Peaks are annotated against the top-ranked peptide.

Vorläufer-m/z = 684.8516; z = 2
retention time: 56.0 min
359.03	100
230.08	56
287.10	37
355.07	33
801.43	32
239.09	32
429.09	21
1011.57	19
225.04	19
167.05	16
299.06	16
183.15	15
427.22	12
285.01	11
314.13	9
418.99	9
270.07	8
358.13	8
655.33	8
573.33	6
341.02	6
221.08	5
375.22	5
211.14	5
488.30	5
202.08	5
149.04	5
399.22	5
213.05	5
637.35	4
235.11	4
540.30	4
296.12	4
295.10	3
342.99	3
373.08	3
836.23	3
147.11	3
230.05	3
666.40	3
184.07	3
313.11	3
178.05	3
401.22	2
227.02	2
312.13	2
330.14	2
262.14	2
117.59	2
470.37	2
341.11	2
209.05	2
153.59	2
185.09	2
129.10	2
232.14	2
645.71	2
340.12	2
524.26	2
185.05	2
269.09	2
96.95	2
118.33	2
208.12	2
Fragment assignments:
147.11 → y(1)+ +K
262.14 → y(2)+ +D
375.22 → y(3)+ +L
488.30 → y(4)+ +I
801.43 → y(7)+ +PSE
401.22 → y(7)++
1011.57 → y(9)+ +PI
230.08 → b(2)+ +ND
287.10 → b(3)+ +G
358.13 → b(4)+ +A
129.10 → y(1)-H2O+
213.05 → b(2)-NH3+
269.09 → b(3)-H2O+
270.07 → b(3)-NH3+
340.12 → b(4)-H2O+
341.11 → b(4)-NH3+
202.08 → a(2)+
330.14 → a(4)+
296.12 → int PSE-H2O
314.13 → int PSE
427.22 → int IPSE
540.30 → int PSEIL
655.33 → int PSEILD
Rank 1: NDGAPIPSEILDK, 99%
PTMs: none; Theoretical neutral mass: 1367.6933 Da; Explained intensity: 39%; Backbone bonds with an ion: 8 of 12; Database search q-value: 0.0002; Protein match: histidine kinase (NITMOv2_0569, A0A0K2G7U8); Position in protein: 546-558; Species: Nitrospira moscoviensis; Order not fixed by the main ion series: N1-D2, P5-I6, P7-E9

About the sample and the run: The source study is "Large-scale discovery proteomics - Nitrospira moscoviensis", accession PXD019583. Sample species: Nitrospira moscoviensis. Soluble proteins: bead/sonication lysis, TCA precipitation, urea, DTT/IAM, trypsin, high pH RP fractionation (8 fractions). Membranes: French press, ultracentrifugation, DDM solubilisation, LysC/trypsin/chymotrypsin digests, Oasis HLB. Nano-LC DDA on Q Exactive Plus, duplicate injections. Experimental condition: run type: fraction series; strain: M-1; genome: NZ_CP011801.1; material: cells; medium: NOB mineral salts medium with nitrite; setting: membrane bioreactor, steady state; extract: soluble protein fraction, high pH reversed-phase fractionated; fraction: high pH fraction 2. Proteolysis: trypsin.